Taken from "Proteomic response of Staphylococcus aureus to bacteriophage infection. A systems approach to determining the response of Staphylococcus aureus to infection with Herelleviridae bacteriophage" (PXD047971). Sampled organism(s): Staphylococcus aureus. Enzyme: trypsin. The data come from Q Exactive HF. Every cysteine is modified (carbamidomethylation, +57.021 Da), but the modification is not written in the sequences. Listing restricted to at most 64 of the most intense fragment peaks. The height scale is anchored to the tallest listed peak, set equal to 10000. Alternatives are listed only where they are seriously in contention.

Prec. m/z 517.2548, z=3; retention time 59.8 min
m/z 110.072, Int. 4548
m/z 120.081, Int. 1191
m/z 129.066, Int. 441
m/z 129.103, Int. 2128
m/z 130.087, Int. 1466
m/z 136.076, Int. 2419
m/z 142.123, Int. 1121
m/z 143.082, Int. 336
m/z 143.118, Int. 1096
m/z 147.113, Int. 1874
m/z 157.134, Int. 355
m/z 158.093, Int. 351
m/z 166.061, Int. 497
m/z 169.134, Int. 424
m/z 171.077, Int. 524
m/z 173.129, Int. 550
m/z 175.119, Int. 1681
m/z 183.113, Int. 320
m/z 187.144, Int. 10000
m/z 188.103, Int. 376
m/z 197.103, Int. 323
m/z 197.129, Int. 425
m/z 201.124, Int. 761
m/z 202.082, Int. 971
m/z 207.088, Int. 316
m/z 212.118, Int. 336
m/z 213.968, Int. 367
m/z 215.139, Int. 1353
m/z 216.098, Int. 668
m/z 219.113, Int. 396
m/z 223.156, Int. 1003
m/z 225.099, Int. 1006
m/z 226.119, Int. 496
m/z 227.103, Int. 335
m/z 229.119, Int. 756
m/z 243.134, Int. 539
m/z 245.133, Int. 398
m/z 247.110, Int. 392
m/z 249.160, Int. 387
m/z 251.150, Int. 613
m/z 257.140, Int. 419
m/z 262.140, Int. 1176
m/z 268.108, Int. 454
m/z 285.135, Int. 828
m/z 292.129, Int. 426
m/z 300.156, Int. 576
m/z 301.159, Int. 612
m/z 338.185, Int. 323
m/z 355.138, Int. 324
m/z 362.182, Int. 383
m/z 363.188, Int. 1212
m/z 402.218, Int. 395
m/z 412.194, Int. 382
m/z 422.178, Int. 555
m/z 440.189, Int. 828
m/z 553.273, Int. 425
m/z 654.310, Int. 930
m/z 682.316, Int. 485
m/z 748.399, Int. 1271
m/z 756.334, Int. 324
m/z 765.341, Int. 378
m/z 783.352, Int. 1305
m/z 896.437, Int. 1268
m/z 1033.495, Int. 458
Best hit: TINTSHIEYQTDK
Estimated probability: 0.99
Modifications: none; Calculated mass: 1548.7420 Da; Mass error: +0.4 ppm; Matched intensity: 59%; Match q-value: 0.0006; Neutral mass: 1548.743 Da; Termini: one end was not made by the enzyme
Ion assignments: 147.11 = y1+; 262.14 = y2+; 363.19 = y3+; 783.35 = y6+; 1033.50 = y8+; 215.14 = b2+; 129.10 = y1-H2O+; 130.09 = y1-NH3+; 765.34 = y6-H2O+; 197.13 = b2-H2O+; 187.14 = a2+; 188.10 = int. NT-CO; 197.10 = int. SH-CO; 207.09 = int. SH-H2O; 216.10 = int. NT; 223.16 = int. HI-CO; 225.10 = int. SH; 243.13 = int. IE; 251.15 = int. HI; 292.13 = int. YQ; 338.19 = int. SHI; 440.19 = int. NTSH; 110.07 = imm(H); 136.08 = imm(Y)